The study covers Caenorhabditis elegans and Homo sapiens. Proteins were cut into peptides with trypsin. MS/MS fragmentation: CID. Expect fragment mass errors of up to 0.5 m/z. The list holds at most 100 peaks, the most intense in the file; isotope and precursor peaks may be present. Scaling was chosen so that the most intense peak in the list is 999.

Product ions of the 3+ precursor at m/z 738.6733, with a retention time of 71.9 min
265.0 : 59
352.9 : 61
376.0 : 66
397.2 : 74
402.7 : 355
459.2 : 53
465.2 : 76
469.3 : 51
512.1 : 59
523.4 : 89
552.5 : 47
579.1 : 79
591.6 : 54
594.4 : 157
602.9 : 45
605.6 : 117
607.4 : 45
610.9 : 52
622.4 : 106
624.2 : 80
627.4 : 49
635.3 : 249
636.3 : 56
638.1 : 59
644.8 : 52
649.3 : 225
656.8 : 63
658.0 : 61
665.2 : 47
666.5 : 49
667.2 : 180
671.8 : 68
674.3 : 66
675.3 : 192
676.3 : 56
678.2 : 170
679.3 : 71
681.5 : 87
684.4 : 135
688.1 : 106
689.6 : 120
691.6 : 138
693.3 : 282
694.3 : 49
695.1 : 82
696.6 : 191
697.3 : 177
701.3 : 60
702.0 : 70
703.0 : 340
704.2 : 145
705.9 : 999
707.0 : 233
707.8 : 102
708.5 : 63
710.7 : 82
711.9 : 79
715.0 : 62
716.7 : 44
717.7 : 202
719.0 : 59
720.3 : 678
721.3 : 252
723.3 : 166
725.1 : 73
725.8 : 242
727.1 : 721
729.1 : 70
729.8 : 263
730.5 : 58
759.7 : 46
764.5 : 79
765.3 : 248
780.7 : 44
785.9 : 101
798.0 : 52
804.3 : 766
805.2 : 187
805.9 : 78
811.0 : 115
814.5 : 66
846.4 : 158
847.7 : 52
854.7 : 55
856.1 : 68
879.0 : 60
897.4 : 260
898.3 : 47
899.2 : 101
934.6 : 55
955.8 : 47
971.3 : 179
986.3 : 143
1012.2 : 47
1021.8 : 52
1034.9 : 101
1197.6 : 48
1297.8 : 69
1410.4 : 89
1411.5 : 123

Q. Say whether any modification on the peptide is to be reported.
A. Yes, modified as follows: methylthio (MMTS) blocking on C6 and oxidation on M7.

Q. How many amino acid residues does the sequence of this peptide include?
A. The peptide has 20 residues.

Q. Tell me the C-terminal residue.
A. The residue is lysine (K).

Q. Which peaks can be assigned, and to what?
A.
  376.0 y_3
  402.7 y_7++ or b_7++
  523.4 y_4
  594.4 y_5
  649.3 b_12++
  681.5 y_18+++
  696.6 b_13-H2O++ or y_13-H2O++
  705.9 y_13++ or b_13++
  804.3 y_7
  805.2 y_7 13C
  811.0 b_15++
  846.4 b_16++
  897.4 y_16++
  971.3 y_17++ or y_9-NH3
  1034.9 b_19++
  1410.4 b_13

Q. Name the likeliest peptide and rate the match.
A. GDTFSC(+45.99)M(+15.99)VGHEALPLAFTQK
Confidence: 0.98
Other candidates: -

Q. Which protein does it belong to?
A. Immunoglobulin heavy constant alpha 1 (IGHA1, P01876, Homo sapiens), residues 308 to 327.

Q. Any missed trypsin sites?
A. No site was missed.

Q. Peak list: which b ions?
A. b12, b13, b15, b16 and b19.